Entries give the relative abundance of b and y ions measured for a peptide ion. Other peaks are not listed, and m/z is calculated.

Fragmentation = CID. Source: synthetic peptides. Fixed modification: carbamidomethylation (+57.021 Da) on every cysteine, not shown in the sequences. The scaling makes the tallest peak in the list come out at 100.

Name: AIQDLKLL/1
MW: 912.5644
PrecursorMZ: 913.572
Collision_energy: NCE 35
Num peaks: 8
373.28 6 y3
428.21 13 b4
486.36 4 y4
541.30 31 b5
601.39 2 y5
669.39 10 b6
729.45 2 y6
782.48 100 b7

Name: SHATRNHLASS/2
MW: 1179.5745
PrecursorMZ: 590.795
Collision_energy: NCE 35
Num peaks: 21
193.08 4 y2
225.10 11 b2
296.14 3 b3
377.20 2 y4
397.18 25 b4
402.70 15 b7²⁺
459.24 58 b8²⁺
478.75 3 y9²⁺
494.76 100 b9²⁺
514.26 4 y5
538.27 70 b10²⁺
547.28 8 y10²⁺
553.28 5 b5
628.30 2 y6
667.33 4 b6
784.41 2 y7
804.39 13 b7
885.45 7 y8
917.47 5 b8
956.49 18 y9
988.51 18 b9

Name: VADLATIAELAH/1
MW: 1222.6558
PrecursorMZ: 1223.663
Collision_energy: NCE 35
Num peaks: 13
469.24 6 y4
470.26 6 b5
540.28 33 y5
571.31 34 b6
653.36 25 y6
684.39 62 b7
755.43 31 b8
825.45 3 y8
884.47 100 b9
938.53 9 y9
997.56 77 b10
1068.59 81 b11
1124.59 2 y11

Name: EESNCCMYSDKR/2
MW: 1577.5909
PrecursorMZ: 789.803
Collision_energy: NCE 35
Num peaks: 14
303.21 85 y2
418.24 7 y3
505.27 26 y4
560.22 11 y8²⁺
617.24 7 y9²⁺
660.76 100 y10²⁺
668.34 33 y5
725.28 26 y11²⁺
799.38 15 y6
959.41 30 y7
1074.33 4 b8
1119.44 19 y8
1276.39 30 b10
1320.51 7 y10

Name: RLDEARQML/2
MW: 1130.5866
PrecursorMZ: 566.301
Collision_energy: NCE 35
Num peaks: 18
263.14 4 y2
270.19 8 b2
371.20 32 b6²⁺
374.19 3 y6²⁺
385.22 100 b3
391.20 2 y3
435.23 26 b7²⁺
488.25 2 y8²⁺
500.75 32 b8²⁺
514.26 56 b4
547.30 4 y4
585.30 11 b5
618.34 74 y5
741.40 11 b6
747.38 99 y6
862.41 16 y7
869.46 1 b7
975.49 12 y8

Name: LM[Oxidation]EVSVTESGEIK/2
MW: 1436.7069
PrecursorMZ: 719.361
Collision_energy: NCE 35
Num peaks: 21
260.20 4 y2
261.13 18 b2
389.24 2 y3
390.17 23 b3
446.26 11 y4
489.24 36 b4
533.29 19 y5
576.27 7 b5
662.34 26 y6
675.34 19 b6
763.38 57 y7
776.39 3 b7
862.45 24 y8
905.43 3 b8
949.48 100 y9
992.46 3 b9
1048.55 28 y10
1049.48 20 b10
1177.59 64 y11
1178.52 52 b11
1291.61 4 b12

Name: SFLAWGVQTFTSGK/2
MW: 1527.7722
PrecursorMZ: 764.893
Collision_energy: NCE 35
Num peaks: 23
235.11 3 b2
291.17 8 y3
348.19 15 b3
392.21 14 y4
419.23 19 b4
539.28 10 y5
555.78 4 y10²⁺
591.30 5 y11²⁺
605.31 26 b5
640.33 25 y6
647.84 27 y12²⁺
662.33 10 b6
721.38 4 y13²⁺
867.46 16 y8
889.46 12 b8
924.48 100 y9
990.50 11 b9
1110.56 62 y10
1137.57 11 b10
1181.59 27 y11
1238.62 10 b11
1294.68 7 y12
1325.65 3 b12

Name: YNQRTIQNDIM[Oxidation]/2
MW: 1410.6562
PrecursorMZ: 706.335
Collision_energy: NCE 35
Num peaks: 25
278.11 4 b2
279.14 29 y2
388.71 1 b6²⁺
394.16 11 y3
406.17 3 b3
452.74 5 b7²⁺
508.21 31 y4
509.76 2 b8²⁺
562.27 24 b4
567.27 68 b9²⁺
567.78 35 y9²⁺
623.81 74 b10²⁺
624.80 4 y10²⁺
636.27 41 y5
663.32 17 b5
749.35 9 y6
776.40 79 b6
850.40 10 y7
904.46 86 b7
1006.50 8 y8
1018.51 34 b8
1133.53 43 b9
1134.56 25 y9
1246.62 100 b10
1248.60 2 y10

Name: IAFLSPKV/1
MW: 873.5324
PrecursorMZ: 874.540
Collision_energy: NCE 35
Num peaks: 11
246.18 3 y2
332.20 10 b3
343.23 100 y3
430.27 43 y4
445.28 5 b4
532.31 13 b5
543.35 16 y5
629.37 9 b6
690.42 33 y6
757.46 21 b7
761.46 6 y7

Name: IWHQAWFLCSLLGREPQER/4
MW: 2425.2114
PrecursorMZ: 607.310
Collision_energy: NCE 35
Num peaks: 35
300.17 1 b2
407.71 2 y6²⁺
411.71 10 b6²⁺
436.22 36 y7²⁺
437.23 19 b3
448.89 22 y11³⁺
485.24 21 b7²⁺
486.59 23 y12³⁺
492.76 50 y8²⁺
529.27 4 y4
535.61 17 y13³⁺
541.78 16 b8²⁺
549.31 18 y9²⁺
565.29 3 b4
590.31 6 b14³⁺
592.82 54 y10²⁺
597.64 10 y14³⁺
621.80 4 b9²⁺
633.32 2 b15³⁺
636.33 5 b5
664.00 4 y16³⁺
665.31 9 b10²⁺
672.84 100 y11²⁺
708.36 6 b17³⁺
709.69 6 y17³⁺
721.86 9 b11²⁺
729.38 53 y12²⁺
771.72 7 y18³⁺
778.40 14 b12²⁺
802.91 30 y13²⁺
806.91 1 b13²⁺
822.40 7 b6
895.95 2 y14²⁺
969.47 12 b7
1082.56 5 b8

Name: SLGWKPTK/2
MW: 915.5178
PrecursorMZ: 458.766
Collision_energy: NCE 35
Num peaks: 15
147.11 4 y1
201.12 20 b2
248.16 1 y2
258.14 5 b3
330.20 2 y5²⁺
345.21 19 y3
358.71 72 y6²⁺
385.71 2 b7²⁺
415.25 19 y7²⁺
444.22 10 b4
473.31 13 y4
572.32 1 b5
659.39 10 y5
716.41 100 y6
770.42 11 b7